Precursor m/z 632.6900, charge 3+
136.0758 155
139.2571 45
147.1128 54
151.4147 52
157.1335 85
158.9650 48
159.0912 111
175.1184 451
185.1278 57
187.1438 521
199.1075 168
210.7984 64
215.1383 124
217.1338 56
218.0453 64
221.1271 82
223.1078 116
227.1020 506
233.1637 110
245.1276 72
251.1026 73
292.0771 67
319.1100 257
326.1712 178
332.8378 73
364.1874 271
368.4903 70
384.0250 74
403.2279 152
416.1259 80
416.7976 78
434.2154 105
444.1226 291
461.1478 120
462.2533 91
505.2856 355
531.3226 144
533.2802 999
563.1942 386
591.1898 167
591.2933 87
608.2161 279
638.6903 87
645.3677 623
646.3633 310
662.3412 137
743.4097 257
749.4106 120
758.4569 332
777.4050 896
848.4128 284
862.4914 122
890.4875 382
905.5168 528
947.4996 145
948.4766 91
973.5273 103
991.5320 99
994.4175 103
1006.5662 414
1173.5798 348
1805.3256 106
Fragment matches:
* 175.1184 = y1
* 403.2279 = y3
* 531.3226 = y4
* 645.3677 = y5
* 758.4569 = y6
* 905.5168 = y7
* 1006.5662 = y8
* 434.2154 = b3
* 533.2802 = b4
* 777.4050 = b6
* 890.4875 = b7
* 991.5320 = b8
* 973.5273 = b8-18
* 505.2856 = a4
* 749.4106 = a6
* 862.4914 = a7
* 187.1438 = internal LT-28
* 215.1383 = internal LT
* 217.1338 = internal PF-28
* 245.1276 = internal PF
* 136.0758 = immonium Y
Call: RYNVPFLTFINKLDR, probability 99%
Modified residues: none
Theoretical neutral mass: 1895.0418 Da
Mass error: +3.4 ppm
Share of listed intensity explained: 53%
Protein: Elongation factor G, mitochondrial (GFM1, Q96RP9)
Protein positions: 164-178
Organism: Homo sapiens
Measured neutral mass: 1895.048 Da
Residues the ladder does not order: R1-N3, P5-F6, L13-D14

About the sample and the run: Origin (species): Homo sapiens. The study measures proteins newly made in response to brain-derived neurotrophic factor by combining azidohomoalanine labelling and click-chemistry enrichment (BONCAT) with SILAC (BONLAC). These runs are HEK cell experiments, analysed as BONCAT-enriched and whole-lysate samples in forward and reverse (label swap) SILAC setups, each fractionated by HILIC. Sample conditions: material: cultured cells; fraction: HILIC fraction 9. Digested with trypsin. Fragmentation was carried out by HCD.